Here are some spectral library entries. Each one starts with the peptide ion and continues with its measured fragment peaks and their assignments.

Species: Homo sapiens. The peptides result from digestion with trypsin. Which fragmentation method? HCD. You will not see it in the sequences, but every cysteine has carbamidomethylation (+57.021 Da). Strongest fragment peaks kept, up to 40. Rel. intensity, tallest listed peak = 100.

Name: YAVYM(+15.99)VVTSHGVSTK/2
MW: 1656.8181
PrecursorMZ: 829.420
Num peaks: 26
175.1186 17
207.1127 18 a(2)
226.1178 13
230.0806 11
235.1071 100 b(2)
248.1601 18 y(2)
263.1349 12 int VY
311.1030 15 int YM(+15.99)
312.0466 13
314.4937 12
323.9005 11
331.7782 12
334.1730 29 b(3)
335.1891 19 y(3)
338.1805 13
357.0432 13
410.1732 21 int VYM(+15.99)
535.6164 14
628.3376 19 y(6)
717.8883 18
816.4154 82 y(8)
915.4876 94 y(9)
1014.5495 50 y(10)
1097.5848 47 y(11)-64
1260.6531 27 y(12)-64
1325.6509 45
Confidence in the match: firm

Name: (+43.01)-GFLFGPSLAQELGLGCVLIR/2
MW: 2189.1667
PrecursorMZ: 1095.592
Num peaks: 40
147.1128 14
175.1190 23 y(1)
198.1485 14
207.0767 39
220.1087 22 a(2)
236.0467 19
248.1026 75 b(2)
262.1403 29
320.1617 53
342.2021 21
361.1872 100 b(3)
361.2077 15
449.2025 83
497.2712 16 int PSLAQ
508.2574 14 b(4)
548.2715 73
551.5201 14
560.3019 22
647.3403 33
717.4122 24 y(6)
775.3968 21
820.3800 14
887.5168 57 y(8)
955.8145 17
1000.6039 38 y(9)
1129.6422 23 y(10)
1130.6449 24 y(10) isotope
1130.8240 15
1227.6763 14
1257.7076 45 y(11)
1328.7363 75 y(12)
1343.4521 15
1403.7006 15
1408.1029 22
1430.7462 22
1431.7432 25
1625.9097 33 y(15)
1682.9369 46 y(16)
1962.6489 15
1981.4840 15
Confidence in the match: firm